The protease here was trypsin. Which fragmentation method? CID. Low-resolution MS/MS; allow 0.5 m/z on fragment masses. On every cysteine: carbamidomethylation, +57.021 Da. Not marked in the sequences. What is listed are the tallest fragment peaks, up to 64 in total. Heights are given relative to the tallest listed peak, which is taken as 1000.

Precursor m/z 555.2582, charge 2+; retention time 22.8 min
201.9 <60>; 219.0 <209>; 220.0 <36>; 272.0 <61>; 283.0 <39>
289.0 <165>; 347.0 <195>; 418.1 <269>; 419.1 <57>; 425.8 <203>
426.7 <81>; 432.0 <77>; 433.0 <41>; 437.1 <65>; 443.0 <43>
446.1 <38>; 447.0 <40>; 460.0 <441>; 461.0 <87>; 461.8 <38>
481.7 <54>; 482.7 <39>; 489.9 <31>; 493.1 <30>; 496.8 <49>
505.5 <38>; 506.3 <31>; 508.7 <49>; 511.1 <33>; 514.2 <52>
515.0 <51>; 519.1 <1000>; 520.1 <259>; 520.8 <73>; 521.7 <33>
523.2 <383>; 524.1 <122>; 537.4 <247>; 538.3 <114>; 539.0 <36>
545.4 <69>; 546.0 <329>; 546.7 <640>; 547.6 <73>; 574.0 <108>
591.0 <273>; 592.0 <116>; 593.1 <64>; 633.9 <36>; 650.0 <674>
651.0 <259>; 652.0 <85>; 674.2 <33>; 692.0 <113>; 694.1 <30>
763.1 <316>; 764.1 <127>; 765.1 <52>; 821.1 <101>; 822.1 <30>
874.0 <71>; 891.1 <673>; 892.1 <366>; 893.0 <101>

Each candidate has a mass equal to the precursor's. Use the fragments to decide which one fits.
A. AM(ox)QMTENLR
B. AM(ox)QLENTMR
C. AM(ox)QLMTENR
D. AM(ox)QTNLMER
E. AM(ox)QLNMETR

C fits best. The matched b and y ions number 7 for A, 9 for B, 13 for C, 6 for D and 9 for E.

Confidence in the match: 0.99
Assignments: 289.0 y2, 418.1 y3, 519.1 y4, 650.0 y5, 763.1 y6, 891.1 y7, 219.0 b2, 347.0 b3, 460.0 b4, 591.0 b5, 692.0 b6, 821.1 b7, 272.0 y2-NH3, 443.0 b4-NH3, 574.0 b5-NH3, 674.2 b6-H2O, 546.0 parent-H2O^2, 419.1 y3+i, 461.0 b4+i, 520.1 y4+i, 592.0 b5+i, 651.0 y5+i, 764.1 y6+i, 822.1 b7+i, 892.1 y7+i